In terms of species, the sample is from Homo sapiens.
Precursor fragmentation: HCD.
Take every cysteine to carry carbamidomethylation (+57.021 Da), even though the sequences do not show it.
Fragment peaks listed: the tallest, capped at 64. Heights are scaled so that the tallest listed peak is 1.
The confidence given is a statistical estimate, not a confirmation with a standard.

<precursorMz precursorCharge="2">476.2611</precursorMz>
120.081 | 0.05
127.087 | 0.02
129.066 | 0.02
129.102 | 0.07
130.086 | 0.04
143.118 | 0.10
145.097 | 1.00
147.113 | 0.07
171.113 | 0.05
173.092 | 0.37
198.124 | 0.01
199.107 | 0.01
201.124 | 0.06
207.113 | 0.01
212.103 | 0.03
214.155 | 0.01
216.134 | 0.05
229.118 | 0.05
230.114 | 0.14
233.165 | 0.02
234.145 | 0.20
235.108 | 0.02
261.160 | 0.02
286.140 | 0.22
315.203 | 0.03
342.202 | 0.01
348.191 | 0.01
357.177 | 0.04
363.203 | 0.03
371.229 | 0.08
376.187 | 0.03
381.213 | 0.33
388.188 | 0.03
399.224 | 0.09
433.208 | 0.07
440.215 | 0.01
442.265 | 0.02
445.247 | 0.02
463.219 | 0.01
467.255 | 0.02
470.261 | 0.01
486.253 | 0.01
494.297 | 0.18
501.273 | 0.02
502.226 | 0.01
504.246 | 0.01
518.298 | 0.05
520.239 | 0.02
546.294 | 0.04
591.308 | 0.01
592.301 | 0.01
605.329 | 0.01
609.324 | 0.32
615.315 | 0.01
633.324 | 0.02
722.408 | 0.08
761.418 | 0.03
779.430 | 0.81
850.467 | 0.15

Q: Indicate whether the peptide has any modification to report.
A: The answer is no.

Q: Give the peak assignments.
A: 145.10 [a2]; 779.43 [y7]; 173.09 [b2]; 381.21 [y3]; 609.32 [y5]; 286.14 [internal-GID]; 234.15 [y2]; 494.30 [y4]; 850.47 [y8]; 230.11 [b3]; 143.12 [internal-GI-CO]; 399.22 [internal-GIDI]; 722.41 [y6]; 129.10 [y1-H2O]; 147.11 [y1]; 201.12 [internal-ID-CO]; 229.12 [internal-ID]; 120.08 [imm F]; 216.13 [y2-H2O]; 171.11 [internal-GI]; 357.18 [internal-AGID]; 130.09 [y1-NH3]; 363.20 [y3-H2O]; 376.19 [internal-DIF]; 761.42 [y7-H2O]; 212.10 [b3-H2O]; 467.26 [prec-H2O 2+]; 129.07 [internal-AG]; 261.16 [internal-IF]; 235.11 [internal-FS]; 233.17 [internal-IF-CO]; 591.31 [y5-H2O]; 463.22 [internal-DIFS]; 440.22 [b5-H2O]; 342.20 [internal-IDI]; 207.11 [internal-FS-CO]; 348.19 [internal-IFS]; 592.30 [y5-NH3]

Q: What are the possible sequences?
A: TAGIDIFSK
P(correct): 0.99

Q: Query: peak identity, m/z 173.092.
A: The peak at m/z 173.092 is the ion b2, which here means the first 2 residues (TA), charge 1+.

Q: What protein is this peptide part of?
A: Chloride intracellular channel protein 5 (CLIC5, Q9NZA1), residues 272 to 280.

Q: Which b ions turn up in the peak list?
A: b2 and b3.

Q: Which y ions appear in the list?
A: y1, y2, y3, y4, y5, y6, y7 and y8.